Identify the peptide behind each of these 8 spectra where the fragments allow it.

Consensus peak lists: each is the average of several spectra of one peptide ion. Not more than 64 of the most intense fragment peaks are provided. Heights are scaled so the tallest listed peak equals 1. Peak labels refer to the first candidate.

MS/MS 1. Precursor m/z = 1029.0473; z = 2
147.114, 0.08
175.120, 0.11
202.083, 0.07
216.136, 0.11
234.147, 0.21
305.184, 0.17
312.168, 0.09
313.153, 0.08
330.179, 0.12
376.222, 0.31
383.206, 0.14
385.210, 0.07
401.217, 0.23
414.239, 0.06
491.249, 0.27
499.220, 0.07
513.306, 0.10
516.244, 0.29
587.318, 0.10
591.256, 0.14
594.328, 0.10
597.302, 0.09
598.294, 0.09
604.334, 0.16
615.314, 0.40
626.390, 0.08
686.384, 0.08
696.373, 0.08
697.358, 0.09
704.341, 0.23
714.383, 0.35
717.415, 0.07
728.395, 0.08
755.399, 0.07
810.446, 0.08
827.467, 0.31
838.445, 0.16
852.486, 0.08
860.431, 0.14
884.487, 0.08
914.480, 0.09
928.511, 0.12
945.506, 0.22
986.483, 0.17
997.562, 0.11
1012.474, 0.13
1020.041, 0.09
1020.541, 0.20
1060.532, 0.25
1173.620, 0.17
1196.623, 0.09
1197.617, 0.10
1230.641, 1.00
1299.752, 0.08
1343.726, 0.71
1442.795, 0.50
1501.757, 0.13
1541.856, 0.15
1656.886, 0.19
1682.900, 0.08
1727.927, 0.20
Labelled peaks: 147.114 = y_1 +K; 234.147 = y_2 +S; 305.184 = y_3 +A; 376.222 = y_4 +A; 491.249 = y_5 +D; 604.334 = y_6 +L; 717.415 = y_7 +L; 945.506 = y_9 +NN; 1060.532 = y_10 +D; 1173.620 = y_11 +L; 587.318 = y_11++; 1230.641 = y_12 +G; 1343.726 = y_13 +L; 1442.795 = y_14 +V; 1541.856 = y_15 +V; 1656.886 = y_16 +D; 1727.927 = y_17 +A; 928.511 = y_18++ +K; 202.083 = b_2 +NS; 330.179 = b_3 +K; 401.217 = b_4 +A; 516.244 = b_5 +D; 615.314 = b_6 +V; 714.383 = b_7 +V; 827.467 = b_8 +L; 884.487 = b_9 +G; 216.136 = y_2-H2O; 312.168 = b_3-H2O; 313.153 = b_3-NH3; 383.206 = b_4-H2O; 499.220 = b_5-NH3; 597.302 = b_6-H2O; 696.373 = b_7-H2O; 697.358 = b_7-NH3; 810.446 = b_8-NH3; 686.384 = a_7; 1020.041 = precursor-H2O++; 1020.541 = precursor-NH3++; 385.210 = int. ADVV; 414.239 = int. KADV
Call: NSKADVVLGLDNNLLDAASK, 99%
PTMs: none
Elemental formula: C87H149N25O32
Explained intensity: 77%
Bonds covered: 17 of 19

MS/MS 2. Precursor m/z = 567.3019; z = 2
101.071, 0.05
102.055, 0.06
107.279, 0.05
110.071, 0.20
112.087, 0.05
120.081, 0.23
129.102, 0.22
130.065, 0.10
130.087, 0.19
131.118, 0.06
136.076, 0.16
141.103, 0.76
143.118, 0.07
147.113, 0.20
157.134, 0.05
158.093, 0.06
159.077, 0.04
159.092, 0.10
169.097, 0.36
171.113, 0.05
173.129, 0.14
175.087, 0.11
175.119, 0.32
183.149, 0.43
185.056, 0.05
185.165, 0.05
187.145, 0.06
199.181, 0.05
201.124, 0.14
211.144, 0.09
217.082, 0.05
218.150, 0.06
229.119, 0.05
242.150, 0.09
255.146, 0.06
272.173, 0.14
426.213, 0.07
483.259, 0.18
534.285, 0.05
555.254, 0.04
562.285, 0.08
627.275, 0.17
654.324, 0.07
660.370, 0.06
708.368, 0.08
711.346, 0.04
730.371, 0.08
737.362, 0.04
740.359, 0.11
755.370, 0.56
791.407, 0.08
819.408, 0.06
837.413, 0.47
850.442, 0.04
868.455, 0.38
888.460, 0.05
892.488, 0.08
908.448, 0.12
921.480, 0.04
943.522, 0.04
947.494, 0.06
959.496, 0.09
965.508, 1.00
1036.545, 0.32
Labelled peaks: 426.213 = y_3 +WAK-[Cation:Na]; 555.254 = y_4 +E; 654.324 = y_5 +V; 755.370 = y_6 +T; 868.455 = y_7 +I; 483.259 = y_8++ +P; 1036.545 = y_9 +A; 169.097 = b_2 +PA; 965.508 = b_9; 737.362 = y_6-H2O; 850.442 = y_7-H2O; 947.494 = b_9-H2O; 141.103 = a_2; 173.129 = int. TV-CO; 183.149 = int. PI-CO; 201.124 = int. TV; 211.144 = int. PI; 229.119 = int. VE; 102.055 = imm(E); 159.092 = imm(W)
Call: PAPITVEWAK + a sodium ion in place of a proton (+21.982 Da) (site open), 99%

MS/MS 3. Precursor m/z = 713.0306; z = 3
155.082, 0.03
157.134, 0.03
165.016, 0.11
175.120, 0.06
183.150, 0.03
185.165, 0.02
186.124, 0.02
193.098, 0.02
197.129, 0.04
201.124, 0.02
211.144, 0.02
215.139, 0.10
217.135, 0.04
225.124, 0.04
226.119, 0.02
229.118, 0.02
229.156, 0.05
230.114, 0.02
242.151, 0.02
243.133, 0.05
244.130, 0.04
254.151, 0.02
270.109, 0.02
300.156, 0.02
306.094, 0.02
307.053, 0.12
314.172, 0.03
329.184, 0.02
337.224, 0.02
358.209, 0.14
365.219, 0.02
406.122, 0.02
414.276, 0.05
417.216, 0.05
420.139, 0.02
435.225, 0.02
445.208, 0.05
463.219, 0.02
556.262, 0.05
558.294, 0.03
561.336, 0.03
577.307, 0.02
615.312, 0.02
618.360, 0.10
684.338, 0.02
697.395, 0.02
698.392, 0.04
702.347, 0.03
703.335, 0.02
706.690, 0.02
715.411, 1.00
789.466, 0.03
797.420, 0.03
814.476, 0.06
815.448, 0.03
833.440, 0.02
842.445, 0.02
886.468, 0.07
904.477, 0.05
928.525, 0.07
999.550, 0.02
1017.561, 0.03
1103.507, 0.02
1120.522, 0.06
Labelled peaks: 435.225 = y_5; 833.440 = y_9; 417.216 = y_9++; 904.477 = y_10 +A; 1017.561 = y_11 +L; 1120.522 = b_10; 186.124 = y_2-H2O; 815.448 = y_9-H2O; 886.468 = y_10-H2O; 999.550 = y_11-H2O; 702.347 = b_7-H2O; 703.335 = b_7-NH3; 1103.507 = b_10-NH3
Call: N[Deamidated]VSFTLGN[Deamidated]ERLALVGESGSGK, 60% / none of these, 40%

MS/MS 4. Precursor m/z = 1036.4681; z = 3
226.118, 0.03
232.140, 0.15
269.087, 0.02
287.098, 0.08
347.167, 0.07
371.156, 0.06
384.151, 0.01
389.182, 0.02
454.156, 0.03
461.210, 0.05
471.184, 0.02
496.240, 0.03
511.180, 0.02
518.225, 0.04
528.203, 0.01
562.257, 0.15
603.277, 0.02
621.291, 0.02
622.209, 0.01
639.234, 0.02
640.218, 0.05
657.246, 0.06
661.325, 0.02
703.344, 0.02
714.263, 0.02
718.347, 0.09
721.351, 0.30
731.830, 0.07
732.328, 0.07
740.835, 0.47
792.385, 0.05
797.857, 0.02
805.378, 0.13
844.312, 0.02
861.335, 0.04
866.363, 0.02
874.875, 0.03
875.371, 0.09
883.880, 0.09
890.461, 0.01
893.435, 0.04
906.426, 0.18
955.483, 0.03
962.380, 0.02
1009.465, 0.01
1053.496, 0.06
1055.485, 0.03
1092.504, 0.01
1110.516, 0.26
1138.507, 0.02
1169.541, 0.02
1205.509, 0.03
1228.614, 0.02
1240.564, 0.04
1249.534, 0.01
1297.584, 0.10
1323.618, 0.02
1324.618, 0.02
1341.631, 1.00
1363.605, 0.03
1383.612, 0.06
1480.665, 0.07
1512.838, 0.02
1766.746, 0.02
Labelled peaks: 287.098 = b_3 +N[Deamidated]GN; 384.151 = b_4 +P; 471.184 = b_5 +S; 528.203 = b_6 +G; 657.246 = b_7 +E; 714.263 = b_8 +G; 861.335 = b_9 +F; 962.380 = b_10 +T; 1205.509 = b_13 +SGV; 874.875 = b_18++; 1341.631 = y_14-H2O; 269.087 = b_3-H2O; 454.156 = b_5-NH3; 511.180 = b_6-NH3; 639.234 = b_7-H2O; 640.218 = b_7-NH3; 844.312 = b_9-NH3; 866.363 = b_18-NH3++; 371.156 = int. PSGE
Call: N[Deamidated]GNPSGEGFTSGVTNN[Deamidated]GRDALRQN[Deamidated]GDGVGGSI, 40% / NGN[Deamidated]PSGEGFTSGVTNN[Deamidated]GRDALRQN[Deamidated]GDGVGGSI, 20% / N[Deamidated]GNPSGEGFTSGVTN[Deamidated]NGRDALRQN[Deamidated]GDGVGGSI, 10% / none of these, 30%
These differ only in where the modification sits.

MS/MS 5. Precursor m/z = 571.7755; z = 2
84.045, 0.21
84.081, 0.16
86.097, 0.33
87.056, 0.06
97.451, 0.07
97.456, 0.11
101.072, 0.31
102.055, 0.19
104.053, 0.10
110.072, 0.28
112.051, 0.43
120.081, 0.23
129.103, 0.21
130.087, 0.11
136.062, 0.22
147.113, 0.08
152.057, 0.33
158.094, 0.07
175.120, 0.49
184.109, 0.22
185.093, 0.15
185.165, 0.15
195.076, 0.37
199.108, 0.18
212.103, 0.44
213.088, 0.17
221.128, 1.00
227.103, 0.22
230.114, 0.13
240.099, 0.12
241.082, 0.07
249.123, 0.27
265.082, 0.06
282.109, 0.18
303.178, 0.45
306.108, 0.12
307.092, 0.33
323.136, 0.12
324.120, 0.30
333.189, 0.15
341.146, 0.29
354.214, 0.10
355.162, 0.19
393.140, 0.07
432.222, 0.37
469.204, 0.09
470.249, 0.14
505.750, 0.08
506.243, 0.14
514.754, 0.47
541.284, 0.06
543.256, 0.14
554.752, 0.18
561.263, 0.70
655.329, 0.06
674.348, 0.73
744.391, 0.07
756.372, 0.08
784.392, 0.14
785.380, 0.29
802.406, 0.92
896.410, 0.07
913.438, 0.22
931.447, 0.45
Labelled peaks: 175.120 = y_1 +R; 303.178 = y_2 +Q; 432.222 = y_3 +E; 561.263 = y_4 +E; 674.348 = y_5 +L; 802.406 = y_6 +Q; 931.447 = y_7 +E; 514.754 = y_8++ +P; 212.103 = b_2 +NP; 341.146 = b_3 +E; 469.204 = b_4 +Q; 158.094 = y_1-NH3; 543.256 = y_4-H2O; 784.392 = y_6-H2O; 785.380 = y_6-NH3; 913.438 = y_7-H2O; 505.750 = y_8-H2O++; 506.243 = y_8-NH3++; 195.076 = b_2-NH3; 323.136 = b_3-H2O; 324.120 = b_3-NH3; 87.056 = a_1; 184.109 = a_2; 199.108 = int. PE-CO; 227.103 = int. PE; 355.162 = int. PEQ; 84.045 = imm(E-H2O); 86.097 = imm(L/I); 101.072 = imm(Q); 102.055 = imm(E)
Call: NPEQLEEQR, 99%
PTMs: none
Elemental formula: C46H75N15O19
Explained intensity: 60%
Bonds covered: 8 of 8

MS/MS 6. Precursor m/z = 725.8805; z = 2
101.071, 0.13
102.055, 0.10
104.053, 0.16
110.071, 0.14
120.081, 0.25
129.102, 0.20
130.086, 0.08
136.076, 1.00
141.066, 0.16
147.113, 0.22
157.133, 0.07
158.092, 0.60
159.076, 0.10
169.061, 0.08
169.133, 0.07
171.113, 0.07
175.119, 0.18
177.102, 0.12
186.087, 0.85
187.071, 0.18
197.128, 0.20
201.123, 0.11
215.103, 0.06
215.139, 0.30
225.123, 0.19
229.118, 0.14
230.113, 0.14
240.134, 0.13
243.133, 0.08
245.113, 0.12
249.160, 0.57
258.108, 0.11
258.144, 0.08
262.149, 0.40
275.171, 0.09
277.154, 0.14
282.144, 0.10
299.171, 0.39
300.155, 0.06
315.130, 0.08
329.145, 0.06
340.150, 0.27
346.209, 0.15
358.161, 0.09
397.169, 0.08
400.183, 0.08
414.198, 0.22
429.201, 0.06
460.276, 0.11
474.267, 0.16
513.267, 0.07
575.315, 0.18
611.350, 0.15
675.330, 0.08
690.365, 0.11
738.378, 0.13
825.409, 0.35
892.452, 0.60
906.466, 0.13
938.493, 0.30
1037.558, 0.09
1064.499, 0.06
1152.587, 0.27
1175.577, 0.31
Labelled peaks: 147.113 = y_1 +K; 275.171 = y_2 +Q; 346.209 = y_3 +A; 474.267 = y_4 +Q; 575.315 = y_5 +T; 738.378 = y_6 +Y; 825.409 = y_7 +S; 938.493 = y_8 +L; 1037.558 = y_9 +V; 1152.587 = y_10 +D; 186.087 = b_2 +NA; 299.171 = b_3 +I; 414.198 = b_4 +D; 513.267 = b_5 +V; 129.102 = y_1-H2O; 130.086 = y_1-NH3; 258.144 = y_2-NH3; 169.061 = b_2-NH3; 282.144 = b_3-NH3; 397.169 = b_4-NH3; 158.092 = a_2; 201.123 = int. LS; 215.103 = int. DV; 229.118 = int. ID; 230.113 = int. TQ; 300.155 = int. AID; 101.071 = imm(Q); 136.076 = imm(Y)
Call: NAIDVLSYTQAQK, 99%
PTMs: none
Elemental formula: C63H103N17O22
Explained intensity: 51%
Bonds covered: 11 of 12

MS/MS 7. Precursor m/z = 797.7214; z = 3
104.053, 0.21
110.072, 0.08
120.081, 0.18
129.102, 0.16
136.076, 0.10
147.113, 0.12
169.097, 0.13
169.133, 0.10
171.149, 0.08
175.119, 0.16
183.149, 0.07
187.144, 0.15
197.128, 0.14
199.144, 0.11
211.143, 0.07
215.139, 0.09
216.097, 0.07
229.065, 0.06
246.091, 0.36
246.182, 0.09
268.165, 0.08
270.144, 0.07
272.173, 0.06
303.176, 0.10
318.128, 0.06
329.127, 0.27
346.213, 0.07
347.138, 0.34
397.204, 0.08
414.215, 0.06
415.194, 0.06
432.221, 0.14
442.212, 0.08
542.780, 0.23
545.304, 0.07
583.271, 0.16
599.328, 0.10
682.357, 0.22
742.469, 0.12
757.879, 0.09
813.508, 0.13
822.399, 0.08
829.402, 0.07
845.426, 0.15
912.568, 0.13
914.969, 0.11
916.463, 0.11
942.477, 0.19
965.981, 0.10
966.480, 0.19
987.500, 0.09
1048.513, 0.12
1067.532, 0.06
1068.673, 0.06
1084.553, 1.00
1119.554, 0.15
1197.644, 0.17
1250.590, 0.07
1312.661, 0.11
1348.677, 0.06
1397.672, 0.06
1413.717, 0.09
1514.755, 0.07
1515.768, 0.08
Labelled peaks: 175.119 = y_1 +R; 303.176 = y_2 +Q; 432.221 = y_3 +E; 545.304 = y_4 +I; 682.357 = y_5 +H; 845.426 = y_6 +Y; 916.463 = y_7 +A; 987.500 = y_8 +A; 1084.553 = y_9 +P; 542.780 = y_9++; 1197.644 = y_10 +L; 599.328 = y_10++; 1312.661 = y_11 +D; 1413.717 = y_12 +T; 1514.755 = y_13 +T; 757.879 = y_13++; 822.399 = y_14++ +E; 965.981 = y_17++ +SSL; 414.215 = y_3-H2O; 415.194 = y_3-NH3; 1067.532 = y_9-NH3; 229.065 = b_2-H2O; 169.097 = int. PA; 183.149 = int. LP-CO; 187.144 = int. TI-CO; 197.128 = int. TI-H2O; 211.143 = int. LP; 215.139 = int. TI; 318.128 = int. TTD; 397.204 = int. DLPA; 104.053 = imm(M); 110.072 = imm(H); 136.076 = imm(Y); 966.480 = y_17++ M+1; 1515.768 = y_13 M+1
Call: MN[Deamidated]TISSLETTDLPAAYHIEQR, 99%
PTMs: deamidation on N2
Elemental formula: C102H163N27O37S
Explained intensity: 57%
Bonds covered: 15 of 20

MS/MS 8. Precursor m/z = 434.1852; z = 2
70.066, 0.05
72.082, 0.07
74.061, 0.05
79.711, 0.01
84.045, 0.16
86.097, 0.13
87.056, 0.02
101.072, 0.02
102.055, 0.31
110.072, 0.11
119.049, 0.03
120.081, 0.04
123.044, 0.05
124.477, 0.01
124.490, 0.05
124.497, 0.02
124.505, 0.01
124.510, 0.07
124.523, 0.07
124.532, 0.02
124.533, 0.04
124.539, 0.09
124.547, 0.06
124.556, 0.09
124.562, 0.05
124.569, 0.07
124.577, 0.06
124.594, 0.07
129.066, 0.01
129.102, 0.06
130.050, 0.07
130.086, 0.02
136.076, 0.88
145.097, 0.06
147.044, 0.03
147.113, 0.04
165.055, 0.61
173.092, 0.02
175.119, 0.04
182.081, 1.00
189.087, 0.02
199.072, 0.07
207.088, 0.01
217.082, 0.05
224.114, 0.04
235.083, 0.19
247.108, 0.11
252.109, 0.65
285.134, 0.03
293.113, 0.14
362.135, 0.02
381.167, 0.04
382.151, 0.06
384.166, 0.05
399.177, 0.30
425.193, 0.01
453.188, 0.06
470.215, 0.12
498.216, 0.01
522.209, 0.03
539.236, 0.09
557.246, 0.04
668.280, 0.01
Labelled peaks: 182.081 = y_1 +Y; 252.109 = b_2 +NH; 399.177 = b_3 +F; 470.215 = b_4 +A; 557.246 = b_5 +S; 293.113 = y_2-H2O; 235.083 = b_2-NH3; 381.167 = b_3-H2O; 382.151 = b_3-NH3; 453.188 = b_4-NH3; 539.236 = b_5-H2O; 668.280 = b_6-H2O; 87.056 = a_1; 224.114 = a_2; 189.087 = int. SE-CO; 199.072 = int. SE-H2O; 217.082 = int. SE; 285.134 = int. HF; 84.045 = imm(E-H2O); 102.055 = imm(E); 110.072 = imm(H); 120.081 = imm(F); 136.076 = imm(Y)
Call: NHFASEY, 99%
PTMs: none
Elemental formula: C39H50N10O13
Explained intensity: 65%
Bonds covered: 5 of 6

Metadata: In terms of species, the sample is from Escherichia coli. Precursor fragmentation: HCD.